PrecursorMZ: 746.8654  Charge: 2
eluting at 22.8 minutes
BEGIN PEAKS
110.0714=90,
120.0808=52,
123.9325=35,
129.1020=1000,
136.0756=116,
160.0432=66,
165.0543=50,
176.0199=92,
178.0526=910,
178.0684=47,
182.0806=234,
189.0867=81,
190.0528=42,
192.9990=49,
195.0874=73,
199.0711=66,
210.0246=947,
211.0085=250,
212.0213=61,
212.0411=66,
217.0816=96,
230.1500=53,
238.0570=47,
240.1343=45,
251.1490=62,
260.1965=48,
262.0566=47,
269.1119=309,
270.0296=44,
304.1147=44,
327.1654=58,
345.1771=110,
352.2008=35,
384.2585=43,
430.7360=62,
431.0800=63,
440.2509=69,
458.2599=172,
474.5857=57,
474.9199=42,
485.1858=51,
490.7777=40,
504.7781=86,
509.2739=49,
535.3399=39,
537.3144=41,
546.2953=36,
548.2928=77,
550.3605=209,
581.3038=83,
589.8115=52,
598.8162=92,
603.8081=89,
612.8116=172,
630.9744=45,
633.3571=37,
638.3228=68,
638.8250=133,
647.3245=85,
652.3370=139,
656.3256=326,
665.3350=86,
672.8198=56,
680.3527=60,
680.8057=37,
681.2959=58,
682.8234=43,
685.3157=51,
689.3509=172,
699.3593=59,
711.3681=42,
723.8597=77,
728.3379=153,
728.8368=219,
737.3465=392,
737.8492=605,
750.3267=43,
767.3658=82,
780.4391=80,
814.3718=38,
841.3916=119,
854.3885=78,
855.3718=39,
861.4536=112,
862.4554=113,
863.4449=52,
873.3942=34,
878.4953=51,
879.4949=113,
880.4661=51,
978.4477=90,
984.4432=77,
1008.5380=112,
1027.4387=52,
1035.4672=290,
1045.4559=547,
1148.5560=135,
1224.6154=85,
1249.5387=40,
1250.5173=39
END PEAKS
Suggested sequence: DTKIGHKVESESY
Probability: 0.99
Next best: -
Modifications: none | Chemical formula: C64H101N17O24 | Monoisotopic mass: 1491.7205 Da | Mass error: -2.9 ppm | Matched intensity: 36% | Protein's organism: Homo sapiens | Observed mass: 1491.716 Da | Order not fixed by the main ion series: none
Fragment ions: 737.8492 (p-H2O²⁺) | 656.3256 (b12²⁺) | 269.1119 (y2) | 1035.4672 (y9) | 182.0806 (y1) | 458.2599 (b4) | 689.3509 (y12²⁺) | 612.8116 (b11²⁺) | 652.3370 (b6) | 1148.5560 (y10) | 638.8250 (y11²⁺) | 841.3916 (y7) | 136.0756 (Y immonium) | 879.4949 (b8) | 1008.5380 (b9) | 345.1771 (b3) | 217.0816 (b2) | 110.0714 (H immonium) | 978.4477 (y8) | 603.8081 (b11-H2O²⁺) | 504.7781 (b9²⁺) | 647.3245 (b12-H2O²⁺) | 1224.6154 (b11) | 189.0867 (a2) | 780.4391 (b7) | 548.2928 (b10²⁺) | 440.2509 (b8²⁺) | 199.0711 (b2-H2O) | 680.3527 (y12-H2O²⁺) | 327.1654 (b3-H2O) | 485.1858 (y4) | 304.1147 (internal SES)

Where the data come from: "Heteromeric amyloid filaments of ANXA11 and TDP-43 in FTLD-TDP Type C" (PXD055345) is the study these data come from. Organism(s): Homo sapiens. Experimental condition: material: prefrontal cortex, sarkosyl-insoluble filament extract; clinical group: FTLD-TDP type C; extract: sarkosyl-insoluble, chymotrypsin digest; fraction: 1. The enzyme used for digestion was chymotrypsin. Instrument and fragmentation method: Q Exactive Plus, HCD.